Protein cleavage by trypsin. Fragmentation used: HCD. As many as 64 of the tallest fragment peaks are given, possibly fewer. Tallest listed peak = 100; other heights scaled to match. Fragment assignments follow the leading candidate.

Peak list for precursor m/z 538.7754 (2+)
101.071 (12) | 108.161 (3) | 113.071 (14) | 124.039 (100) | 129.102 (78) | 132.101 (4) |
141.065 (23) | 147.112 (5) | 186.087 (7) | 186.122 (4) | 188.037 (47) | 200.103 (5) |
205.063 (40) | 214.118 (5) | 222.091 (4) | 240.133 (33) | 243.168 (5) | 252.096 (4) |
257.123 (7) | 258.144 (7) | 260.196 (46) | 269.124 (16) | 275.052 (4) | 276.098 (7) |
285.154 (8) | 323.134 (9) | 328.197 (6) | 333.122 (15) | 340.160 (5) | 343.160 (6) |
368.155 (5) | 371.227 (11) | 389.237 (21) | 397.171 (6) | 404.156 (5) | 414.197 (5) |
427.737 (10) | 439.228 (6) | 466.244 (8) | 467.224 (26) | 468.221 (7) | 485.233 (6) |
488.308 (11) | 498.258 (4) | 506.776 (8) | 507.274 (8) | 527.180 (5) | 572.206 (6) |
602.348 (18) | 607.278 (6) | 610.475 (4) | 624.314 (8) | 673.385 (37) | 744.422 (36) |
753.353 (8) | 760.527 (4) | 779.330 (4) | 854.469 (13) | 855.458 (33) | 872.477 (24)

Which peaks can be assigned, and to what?
m/z 101.07: immonium Q
m/z 132.10: y1
m/z 141.07: b2-CH4SO
m/z 205.06: b2
m/z 243.17: y2-NH3
m/z 257.12: AAN internal
m/z 260.20: y2
m/z 269.12: b3-CH4SO
m/z 285.15: ANV internal
m/z 333.12: b3
m/z 340.16: b4-CH4SO
m/z 343.16: NVE internal
m/z 371.23: y3-H2O
m/z 389.24: y3
m/z 404.16: b4
m/z 414.20: ANVE internal
m/z 427.74: y8-H2O(2+)
m/z 488.31: y4
m/z 506.78: p-CH4SO(2+)
m/z 507.27: p-CH4SO(2+)+i
m/z 572.21: b6-NH3
m/z 602.35: y5
m/z 673.39: y6
m/z 744.42: y7
m/z 753.35: b8-CH4SO
m/z 854.47: y8-H2O
m/z 855.46: y8-NH3
m/z 872.48: y8

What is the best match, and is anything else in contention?
GM(ox)QAANVEKL 0.99

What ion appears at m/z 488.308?
That peak, m/z 488.308, is y4: the last 4 residues (VEKL), charge 1+.

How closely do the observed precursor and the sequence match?
The m/z should be 538.7739 in theory, so the error is +2.8 ppm.

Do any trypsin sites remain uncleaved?
1; cleavage was missed after K9.